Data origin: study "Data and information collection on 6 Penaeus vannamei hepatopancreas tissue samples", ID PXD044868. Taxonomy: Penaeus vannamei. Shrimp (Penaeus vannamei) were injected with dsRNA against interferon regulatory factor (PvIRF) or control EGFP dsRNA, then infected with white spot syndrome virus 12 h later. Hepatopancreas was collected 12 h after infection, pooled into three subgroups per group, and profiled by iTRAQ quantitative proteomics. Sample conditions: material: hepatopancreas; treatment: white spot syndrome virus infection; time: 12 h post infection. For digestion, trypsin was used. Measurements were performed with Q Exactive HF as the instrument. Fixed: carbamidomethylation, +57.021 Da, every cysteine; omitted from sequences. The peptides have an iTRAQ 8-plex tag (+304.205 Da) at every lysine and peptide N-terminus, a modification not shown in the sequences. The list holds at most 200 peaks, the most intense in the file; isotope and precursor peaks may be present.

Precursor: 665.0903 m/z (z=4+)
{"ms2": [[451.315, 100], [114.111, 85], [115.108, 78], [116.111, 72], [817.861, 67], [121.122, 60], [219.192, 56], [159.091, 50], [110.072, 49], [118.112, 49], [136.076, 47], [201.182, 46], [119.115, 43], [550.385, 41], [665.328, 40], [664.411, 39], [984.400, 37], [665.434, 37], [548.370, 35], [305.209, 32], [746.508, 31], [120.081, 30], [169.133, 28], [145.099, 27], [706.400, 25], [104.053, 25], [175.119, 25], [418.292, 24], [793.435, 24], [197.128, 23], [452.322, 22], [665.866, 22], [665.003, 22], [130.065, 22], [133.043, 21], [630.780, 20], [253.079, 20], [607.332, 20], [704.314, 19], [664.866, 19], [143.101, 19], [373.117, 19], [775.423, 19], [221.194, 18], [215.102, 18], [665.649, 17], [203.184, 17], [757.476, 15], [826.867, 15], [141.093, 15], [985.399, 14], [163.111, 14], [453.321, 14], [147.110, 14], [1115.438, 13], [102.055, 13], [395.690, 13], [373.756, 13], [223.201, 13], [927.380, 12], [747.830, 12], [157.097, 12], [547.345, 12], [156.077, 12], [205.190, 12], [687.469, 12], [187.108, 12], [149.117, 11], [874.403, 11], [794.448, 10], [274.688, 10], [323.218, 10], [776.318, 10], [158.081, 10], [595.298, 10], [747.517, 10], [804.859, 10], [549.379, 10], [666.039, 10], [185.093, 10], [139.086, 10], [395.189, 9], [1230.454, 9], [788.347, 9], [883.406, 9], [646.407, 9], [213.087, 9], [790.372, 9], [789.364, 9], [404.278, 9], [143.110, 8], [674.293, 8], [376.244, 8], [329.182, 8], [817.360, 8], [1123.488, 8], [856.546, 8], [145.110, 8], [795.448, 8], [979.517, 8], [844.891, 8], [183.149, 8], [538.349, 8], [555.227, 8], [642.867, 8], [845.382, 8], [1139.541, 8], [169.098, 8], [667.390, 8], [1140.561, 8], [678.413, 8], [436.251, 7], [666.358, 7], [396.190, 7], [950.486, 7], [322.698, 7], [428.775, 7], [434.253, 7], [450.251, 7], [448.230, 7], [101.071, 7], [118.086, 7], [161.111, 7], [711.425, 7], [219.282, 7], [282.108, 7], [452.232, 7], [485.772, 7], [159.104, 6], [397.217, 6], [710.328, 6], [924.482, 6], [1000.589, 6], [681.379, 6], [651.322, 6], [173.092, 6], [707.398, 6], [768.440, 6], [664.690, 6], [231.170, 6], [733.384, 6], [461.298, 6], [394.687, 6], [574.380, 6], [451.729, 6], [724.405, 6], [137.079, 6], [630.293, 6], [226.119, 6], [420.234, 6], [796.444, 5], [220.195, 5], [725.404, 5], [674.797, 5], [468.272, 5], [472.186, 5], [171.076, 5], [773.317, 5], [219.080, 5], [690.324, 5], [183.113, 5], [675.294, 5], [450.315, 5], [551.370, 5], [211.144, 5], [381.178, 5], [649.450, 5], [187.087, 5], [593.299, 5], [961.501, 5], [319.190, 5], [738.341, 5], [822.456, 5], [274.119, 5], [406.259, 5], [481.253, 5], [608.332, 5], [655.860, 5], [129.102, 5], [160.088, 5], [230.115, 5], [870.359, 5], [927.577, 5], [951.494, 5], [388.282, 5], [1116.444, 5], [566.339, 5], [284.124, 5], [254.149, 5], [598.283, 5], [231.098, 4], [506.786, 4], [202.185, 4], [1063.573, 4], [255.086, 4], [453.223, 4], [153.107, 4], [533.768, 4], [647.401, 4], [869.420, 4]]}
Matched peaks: y1 +K at 451.315, y2 +V at 550.385, y3 +V at 649.450, y4 +P at 746.508, y4++ at 373.756, b1 +T at 406.259, b4 +SGG at 607.332, b5 +V at 706.400, b6 +S at 793.435, b7 +W at 979.517, b8 +C at 1139.541, b6-H2O at 775.423, b7-H2O at 961.501, int CPD at 373.117, int PDCV at 472.186, immonium E at 102.055, immonium C(cam) at 133.043, immonium W at 159.091, whole tag at 305.209, tag reporter at 114.111, tag reporter at 115.108, tag reporter at 116.111, tag reporter at 118.112, tag reporter at 119.115, tag reporter at 121.122, y1 13C at 452.322, y1 13C2 at 453.321, b4 13C at 608.332, b5 13C at 707.398, y4 13C at 747.517
Call: TSGGVSWCPDCVTAEPVVK
Match confidence: high
Not ruled out: none in contention
Mods: only the fixed ones | Precursor mass error: -4.9 ppm | Bonds covered: 10 of 18 | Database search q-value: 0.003 | From protein: Thioredoxin domain-containing protein 17 (C7M84_003844, A0A386R1D6) | Residues: 36-54 | Organism: Penaeus vannamei | Measured neutral mass: 2656.332 Da | Residues the ladder does not order: S2-G4, P9-E15